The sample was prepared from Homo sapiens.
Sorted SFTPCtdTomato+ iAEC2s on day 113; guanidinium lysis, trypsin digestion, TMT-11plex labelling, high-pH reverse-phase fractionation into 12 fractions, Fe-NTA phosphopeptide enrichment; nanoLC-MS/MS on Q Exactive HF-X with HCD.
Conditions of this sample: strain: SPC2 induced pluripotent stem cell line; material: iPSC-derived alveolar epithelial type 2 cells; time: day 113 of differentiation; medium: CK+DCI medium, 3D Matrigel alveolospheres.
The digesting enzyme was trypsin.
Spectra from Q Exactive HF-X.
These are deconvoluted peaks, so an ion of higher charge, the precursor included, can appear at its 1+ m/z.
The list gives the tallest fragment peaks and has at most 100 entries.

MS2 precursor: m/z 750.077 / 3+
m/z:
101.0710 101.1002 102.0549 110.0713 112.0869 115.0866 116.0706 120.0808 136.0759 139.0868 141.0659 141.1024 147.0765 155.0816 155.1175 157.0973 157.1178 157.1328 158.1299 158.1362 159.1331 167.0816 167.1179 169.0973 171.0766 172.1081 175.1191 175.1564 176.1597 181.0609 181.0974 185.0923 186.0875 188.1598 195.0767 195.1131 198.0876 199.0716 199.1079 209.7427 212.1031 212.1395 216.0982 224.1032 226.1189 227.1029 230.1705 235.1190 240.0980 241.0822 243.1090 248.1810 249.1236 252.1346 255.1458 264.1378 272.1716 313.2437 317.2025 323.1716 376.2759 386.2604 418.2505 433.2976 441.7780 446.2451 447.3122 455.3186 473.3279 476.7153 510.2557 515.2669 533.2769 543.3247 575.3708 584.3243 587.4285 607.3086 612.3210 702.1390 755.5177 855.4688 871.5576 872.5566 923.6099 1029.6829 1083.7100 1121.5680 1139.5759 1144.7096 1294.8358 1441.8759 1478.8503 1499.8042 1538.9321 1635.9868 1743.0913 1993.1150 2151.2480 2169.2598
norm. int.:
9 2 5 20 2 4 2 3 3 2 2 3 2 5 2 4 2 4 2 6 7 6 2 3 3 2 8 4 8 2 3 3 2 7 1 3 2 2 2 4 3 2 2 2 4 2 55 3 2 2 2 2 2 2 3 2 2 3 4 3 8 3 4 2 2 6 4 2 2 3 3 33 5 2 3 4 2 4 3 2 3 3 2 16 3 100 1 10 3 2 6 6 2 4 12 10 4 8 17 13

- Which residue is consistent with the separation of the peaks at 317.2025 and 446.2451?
  Taking the difference yields 129.0426, in agreement with glutamate (E), residue mass 129.0426.

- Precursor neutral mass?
  First m/z − 1.00728, then × 3: 2247.209 Da.

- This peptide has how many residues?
  It contains 14 residues.

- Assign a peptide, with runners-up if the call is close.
  - [+229.1629]-SES[+79.9663]PPPLSDPK[+229.1629]QAK[+229.1629] - 0.98

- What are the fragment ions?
  101.0710 = immonium Q | 102.0549 = immonium E | 230.1705 = tag ion | 317.2025 = b1 | 376.2759 = y1 | 418.2505 = a2 | 446.2451 = b2 | 447.3122 = y2 | 510.2557 = internal PPLSD | 515.2669 = b3-H3PO4 | 575.3708 = y3 | 607.3086 = internal PPPLSD | 612.3210 = b4-H3PO4 | 1029.6829 = y5 | 1121.5680 = b9-H3PO4 | 1144.7096 = y6 | 1441.8759 = y9 | 1538.9321 = y10 | 1635.9868 = y11

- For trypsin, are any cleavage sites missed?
  1, namely after K11.

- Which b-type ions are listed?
  b1 and b2.

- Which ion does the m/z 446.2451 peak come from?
  That's b2 at m/z 446.2451, in other words the first 2 residues (SE), charge 1+.

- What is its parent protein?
  Bromodomain-containing protein 3 (BRD3, Q15059), residues 261 to 274.